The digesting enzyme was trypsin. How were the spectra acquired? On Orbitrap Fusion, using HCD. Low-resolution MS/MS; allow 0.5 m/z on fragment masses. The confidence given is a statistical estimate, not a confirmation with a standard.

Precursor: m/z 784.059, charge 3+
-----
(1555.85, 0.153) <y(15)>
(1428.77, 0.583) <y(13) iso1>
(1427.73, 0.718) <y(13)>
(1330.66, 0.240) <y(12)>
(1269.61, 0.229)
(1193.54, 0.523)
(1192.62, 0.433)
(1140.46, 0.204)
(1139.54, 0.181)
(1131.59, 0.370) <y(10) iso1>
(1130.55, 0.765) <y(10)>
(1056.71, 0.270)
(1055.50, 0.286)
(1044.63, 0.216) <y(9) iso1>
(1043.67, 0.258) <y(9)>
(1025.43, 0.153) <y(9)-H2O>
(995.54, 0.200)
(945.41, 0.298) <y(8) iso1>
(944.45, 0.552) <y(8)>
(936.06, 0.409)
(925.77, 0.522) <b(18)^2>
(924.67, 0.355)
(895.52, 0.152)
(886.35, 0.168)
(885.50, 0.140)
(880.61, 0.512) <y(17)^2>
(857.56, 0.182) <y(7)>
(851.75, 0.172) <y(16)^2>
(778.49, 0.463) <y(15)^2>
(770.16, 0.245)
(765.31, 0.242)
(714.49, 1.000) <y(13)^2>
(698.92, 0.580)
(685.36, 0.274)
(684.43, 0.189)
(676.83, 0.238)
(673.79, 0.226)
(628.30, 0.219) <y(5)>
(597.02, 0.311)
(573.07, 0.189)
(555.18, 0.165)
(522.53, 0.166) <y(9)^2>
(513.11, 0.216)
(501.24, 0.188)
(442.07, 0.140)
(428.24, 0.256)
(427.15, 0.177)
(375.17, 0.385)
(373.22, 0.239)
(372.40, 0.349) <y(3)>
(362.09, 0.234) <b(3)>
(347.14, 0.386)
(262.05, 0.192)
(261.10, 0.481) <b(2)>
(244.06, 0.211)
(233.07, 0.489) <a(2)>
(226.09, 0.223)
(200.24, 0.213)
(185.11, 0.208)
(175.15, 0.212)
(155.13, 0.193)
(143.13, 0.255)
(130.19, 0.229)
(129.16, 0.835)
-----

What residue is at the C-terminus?
Lysine [K].

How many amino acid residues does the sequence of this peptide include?
Residue count: 22.

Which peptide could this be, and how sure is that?
METTQGFGAPSISVSTQQQPKK
Probability correct: 99%
Could also be: none

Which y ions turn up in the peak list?
y3, y5, y7, y8, y9, y10, y12, y13, y15, y16 and y17.

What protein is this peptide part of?
LIM domain containing preferred translocation partner in lipoma L homeolog isoform X1 (lpp.L, A0A1L8GA84), residues 23 to 44.

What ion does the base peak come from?
That peak, m/z 714.49, is y(13)^2: the last 13 residues (PSISVSTQQQPKK), charge 2+.

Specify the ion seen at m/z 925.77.
The annotation at m/z 925.77 is b(18)^2, which stands for the first 18 residues (METTQGFGAPSISVSTQQ), charge 2+.